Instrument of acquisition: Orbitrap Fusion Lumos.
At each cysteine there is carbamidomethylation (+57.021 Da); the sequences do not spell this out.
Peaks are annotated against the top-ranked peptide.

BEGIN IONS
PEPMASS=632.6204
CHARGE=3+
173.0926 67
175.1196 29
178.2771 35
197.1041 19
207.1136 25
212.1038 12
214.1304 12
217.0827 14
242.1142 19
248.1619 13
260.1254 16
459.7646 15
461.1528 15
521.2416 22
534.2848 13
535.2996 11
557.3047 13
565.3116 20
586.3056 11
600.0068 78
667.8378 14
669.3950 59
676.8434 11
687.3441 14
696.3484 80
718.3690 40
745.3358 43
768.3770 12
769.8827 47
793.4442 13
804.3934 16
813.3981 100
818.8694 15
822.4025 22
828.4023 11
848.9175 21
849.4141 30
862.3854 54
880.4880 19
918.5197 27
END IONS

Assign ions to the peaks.
175.1196 → y1
534.2848 → y4
718.3690 → y6
521.2416 → y8++
745.3358 → y12++
818.8694 → y13++
862.3854 → y14++
173.0926 → b2
260.1254 → b3
586.3056 → y10-H3PO4++
667.8378 → y11-H3PO4++
696.3484 → y12-H3PO4++
769.8827 → y13-H3PO4++
813.3981 → y14-H3PO4++
848.9175 → y15-H3PO4++
242.1142 → b3-H2O
849.4141 → y15-H3PO4++ 13C

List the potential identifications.
#1 TASFGYLDRS[+79.9663]PSACKR - 0.98